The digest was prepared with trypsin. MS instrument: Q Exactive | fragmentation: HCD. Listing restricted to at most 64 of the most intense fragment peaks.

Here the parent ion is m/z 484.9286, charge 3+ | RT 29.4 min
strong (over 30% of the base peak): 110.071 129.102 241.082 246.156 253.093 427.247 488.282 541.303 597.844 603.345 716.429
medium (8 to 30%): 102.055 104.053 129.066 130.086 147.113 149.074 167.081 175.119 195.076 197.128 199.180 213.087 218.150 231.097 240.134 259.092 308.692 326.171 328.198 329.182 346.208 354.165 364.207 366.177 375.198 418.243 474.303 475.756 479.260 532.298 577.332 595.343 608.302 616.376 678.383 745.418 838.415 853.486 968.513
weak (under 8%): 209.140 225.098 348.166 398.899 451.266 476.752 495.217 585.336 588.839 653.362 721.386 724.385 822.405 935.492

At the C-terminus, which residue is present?
Lysine, written K.

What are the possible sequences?
EELLDHLEKQAK
P(correct): 99%
Alternative assignments: none

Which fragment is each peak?
147.113 y1+ +K | 218.150 y2+ +A | 346.208 y3+ +Q | 474.303 y4+ +K | 603.345 y5+ +E | 716.429 y6+ +L | 853.486 y7+ +H | 427.247 y7++ | 968.513 y8+ +D | 541.303 y9++ +L | 597.844 y10++ +L | 398.899 y10+++ | 259.092 b2+ +EE | 129.102 y1-H2O+ | 130.086 y1-NH3+ | 328.198 y3-H2O+ | 329.182 y3-NH3+ | 585.336 y5-H2O+ | 418.243 y7-H2O++ | 475.756 y8-H2O++ | 532.298 y9-H2O++ | 588.839 y10-H2O++ | 653.362 y11-H2O++ | 241.082 b2-H2O+ | 354.165 b3-H2O+ | 102.055 a1+ | 231.097 a2+ | 225.098 int DH-CO | 253.093 int DH | 366.177 int LDH | 479.260 int LLDH | 495.217 int DHLE | 110.071 imm H